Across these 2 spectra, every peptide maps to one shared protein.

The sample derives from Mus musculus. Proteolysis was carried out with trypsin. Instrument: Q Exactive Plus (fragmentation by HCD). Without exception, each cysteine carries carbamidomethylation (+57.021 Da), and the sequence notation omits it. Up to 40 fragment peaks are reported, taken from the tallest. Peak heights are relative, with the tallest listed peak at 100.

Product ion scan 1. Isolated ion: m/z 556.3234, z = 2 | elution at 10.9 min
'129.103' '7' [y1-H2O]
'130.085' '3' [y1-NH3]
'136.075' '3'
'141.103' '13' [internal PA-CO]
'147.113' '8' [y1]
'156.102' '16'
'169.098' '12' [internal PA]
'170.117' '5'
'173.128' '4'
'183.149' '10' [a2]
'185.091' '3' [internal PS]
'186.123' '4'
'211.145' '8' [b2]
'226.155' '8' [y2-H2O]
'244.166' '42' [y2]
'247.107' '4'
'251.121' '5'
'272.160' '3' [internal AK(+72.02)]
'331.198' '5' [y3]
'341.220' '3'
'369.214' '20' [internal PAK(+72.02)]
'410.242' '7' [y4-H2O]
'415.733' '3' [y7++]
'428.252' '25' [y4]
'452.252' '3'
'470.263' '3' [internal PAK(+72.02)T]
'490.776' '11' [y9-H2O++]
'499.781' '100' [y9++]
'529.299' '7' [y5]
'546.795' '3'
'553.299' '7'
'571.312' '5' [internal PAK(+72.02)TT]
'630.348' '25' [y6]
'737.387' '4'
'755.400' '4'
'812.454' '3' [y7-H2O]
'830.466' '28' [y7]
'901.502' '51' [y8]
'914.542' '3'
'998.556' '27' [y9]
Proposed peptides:
  IPAK(+72.02)TTPSPK, 90%

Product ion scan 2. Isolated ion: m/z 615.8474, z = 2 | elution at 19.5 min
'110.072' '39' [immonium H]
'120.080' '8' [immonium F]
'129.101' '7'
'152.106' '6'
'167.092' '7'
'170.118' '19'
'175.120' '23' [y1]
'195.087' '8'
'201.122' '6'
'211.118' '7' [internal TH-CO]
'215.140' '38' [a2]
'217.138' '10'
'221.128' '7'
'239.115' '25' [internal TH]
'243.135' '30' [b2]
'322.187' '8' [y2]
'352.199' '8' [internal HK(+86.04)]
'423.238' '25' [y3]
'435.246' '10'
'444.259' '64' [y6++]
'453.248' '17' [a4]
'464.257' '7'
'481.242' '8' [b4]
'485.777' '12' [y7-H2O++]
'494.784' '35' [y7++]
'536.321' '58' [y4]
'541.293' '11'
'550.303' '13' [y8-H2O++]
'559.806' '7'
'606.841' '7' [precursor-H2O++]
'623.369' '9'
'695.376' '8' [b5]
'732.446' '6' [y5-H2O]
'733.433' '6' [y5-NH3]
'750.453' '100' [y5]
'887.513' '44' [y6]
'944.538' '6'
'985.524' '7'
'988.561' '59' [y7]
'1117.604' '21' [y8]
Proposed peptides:
  IETHK(+86.04)LTFR, 90%

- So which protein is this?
  Microtubule-associated protein tau (Mapt, P10637).

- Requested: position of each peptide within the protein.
  IPAKTTPSPK (463-472), IETHKLTFR (663-671).

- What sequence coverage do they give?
  The peptides include 19 of the 733 residues of the protein (3%).